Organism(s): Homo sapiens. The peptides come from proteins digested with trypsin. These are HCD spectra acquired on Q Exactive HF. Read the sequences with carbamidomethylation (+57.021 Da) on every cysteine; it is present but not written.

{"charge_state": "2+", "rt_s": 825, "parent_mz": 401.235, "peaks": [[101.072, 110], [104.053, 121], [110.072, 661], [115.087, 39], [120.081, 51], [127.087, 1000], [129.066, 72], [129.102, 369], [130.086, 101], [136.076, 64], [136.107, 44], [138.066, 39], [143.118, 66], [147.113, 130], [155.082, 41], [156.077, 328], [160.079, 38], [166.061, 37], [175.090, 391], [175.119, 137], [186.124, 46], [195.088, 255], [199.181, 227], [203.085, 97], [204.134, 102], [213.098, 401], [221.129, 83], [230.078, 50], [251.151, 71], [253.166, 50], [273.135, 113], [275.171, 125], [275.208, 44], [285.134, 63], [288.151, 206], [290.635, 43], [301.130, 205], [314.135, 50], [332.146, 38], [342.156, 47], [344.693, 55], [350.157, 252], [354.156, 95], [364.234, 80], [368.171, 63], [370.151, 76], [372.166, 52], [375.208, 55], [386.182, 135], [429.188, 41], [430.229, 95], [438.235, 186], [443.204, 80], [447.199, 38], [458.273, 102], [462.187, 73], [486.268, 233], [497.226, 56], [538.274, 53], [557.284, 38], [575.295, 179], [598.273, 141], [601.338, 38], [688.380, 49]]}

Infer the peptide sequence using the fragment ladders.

Precursor at m/z 401.235 and 2+, hence neutral mass 800.455 Da.

y-ion ladder, read starting at the C-terminus, from H2O plus a proton (19.018):
y1 147.113: +128.095 = K
y2 204.134: +57.021 = G
y3 275.171: +71.037 = A
y4 438.235: +163.064 = Y
y5 575.295: +137.060 = H
y6 688.380: +113.085 = L/I
Last y -> MH+ (whole peptide): 113.08 = L/I

Match = IIHYAGK, mass (calc.) = 800.454 Da. Caveat: nothing in these steps tells L from I.

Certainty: confident
Ion assignments:
ion	m/z
y(1)	147.113
y(2)	204.134
y(3)	275.171
y(4)	438.235
y(5)	575.295
y(5)²⁺	288.151
y(6)	688.380
y(6)²⁺	344.693
b(3)	364.234
y(1)-H2O	129.102
y(1)-NH3	130.086
y(2)-H2O	186.124
a(2)	199.181
internal-HYA	372.166
internal-HYAG	429.188
imm. H	110.072
imm. Y	136.076